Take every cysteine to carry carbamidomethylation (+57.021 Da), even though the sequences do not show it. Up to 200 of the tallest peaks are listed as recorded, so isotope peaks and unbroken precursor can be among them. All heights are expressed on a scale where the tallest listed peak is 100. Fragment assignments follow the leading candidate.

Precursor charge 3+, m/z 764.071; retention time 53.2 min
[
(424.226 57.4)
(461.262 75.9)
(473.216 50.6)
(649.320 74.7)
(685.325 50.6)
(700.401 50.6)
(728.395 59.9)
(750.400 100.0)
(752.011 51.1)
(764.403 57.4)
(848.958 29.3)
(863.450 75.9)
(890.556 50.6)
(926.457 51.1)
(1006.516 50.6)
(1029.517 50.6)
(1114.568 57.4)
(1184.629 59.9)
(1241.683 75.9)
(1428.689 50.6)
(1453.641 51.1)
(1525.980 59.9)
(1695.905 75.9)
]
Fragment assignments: 649.320 (y7+), 863.450 (y9+), 890.556 (b9+), 1184.629 (b11+), 1241.683 (b12+)
Potential peptides:
- VLGPKPQGIYMGWLTTSGSAAR - low

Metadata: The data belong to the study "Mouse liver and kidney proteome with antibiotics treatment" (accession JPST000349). The sample under study is from Mus musculus. Experimental condition: material: liver. The proteins were cleaved with trypsin. Instrument: TripleTOF 5600.